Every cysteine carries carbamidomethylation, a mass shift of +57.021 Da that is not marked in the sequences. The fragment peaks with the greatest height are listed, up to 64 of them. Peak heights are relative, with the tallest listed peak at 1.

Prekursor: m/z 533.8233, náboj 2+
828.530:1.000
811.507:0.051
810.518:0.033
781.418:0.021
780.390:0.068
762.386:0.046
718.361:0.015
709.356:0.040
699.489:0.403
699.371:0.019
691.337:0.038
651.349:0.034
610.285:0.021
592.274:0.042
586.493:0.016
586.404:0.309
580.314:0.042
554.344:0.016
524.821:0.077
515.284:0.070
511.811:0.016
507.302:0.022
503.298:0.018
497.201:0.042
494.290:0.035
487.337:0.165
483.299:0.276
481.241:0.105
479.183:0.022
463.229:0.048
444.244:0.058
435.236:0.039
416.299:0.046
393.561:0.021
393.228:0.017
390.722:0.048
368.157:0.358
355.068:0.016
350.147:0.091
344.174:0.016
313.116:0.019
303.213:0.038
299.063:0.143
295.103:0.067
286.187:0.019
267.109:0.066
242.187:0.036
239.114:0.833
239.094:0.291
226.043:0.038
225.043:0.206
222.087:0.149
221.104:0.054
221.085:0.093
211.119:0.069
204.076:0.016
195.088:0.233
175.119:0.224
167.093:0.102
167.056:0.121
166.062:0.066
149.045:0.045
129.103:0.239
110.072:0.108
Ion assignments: 175.119 is y1 +R | 303.213 is y2 +K | 416.299 is y3 +L | 487.337 is y4 +A | 586.404 is y5 +V | 699.489 is y6 +I | 828.530 is y7 +E | 483.299 is y8++ +H | 239.114 is b2 +TH | 368.157 is b3 +E | 481.241 is b4 +I | 580.314 is b5 +V | 651.349 is b6 +A | 286.187 is y2-NH3 | 810.518 is y7-H2O | 811.507 is y7-NH3 | 221.104 is b2-H2O | 350.147 is b3-H2O | 463.229 is b4-H2O | 211.119 is a2 | 524.821 is prec-H2O++ | 242.187 is int LK | 267.109 is int HE | 110.072 is Imm-H
Candidate: THEIVALKR
ID confidence: 99%
Modifications: none | Calculated monoisotopic mass: 1065.6295 Da | Mass error: +2.4 ppm | Bond coverage: 8 of 8 | Protein: Cyclin-dependent kinase 5 (CDK5, Q00535) | Species: Homo sapiens | Precursor neutral mass: 1065.632 Da | Stretches of unproven order: none

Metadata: Organism: Homo sapiens. Fragmentation by HCD.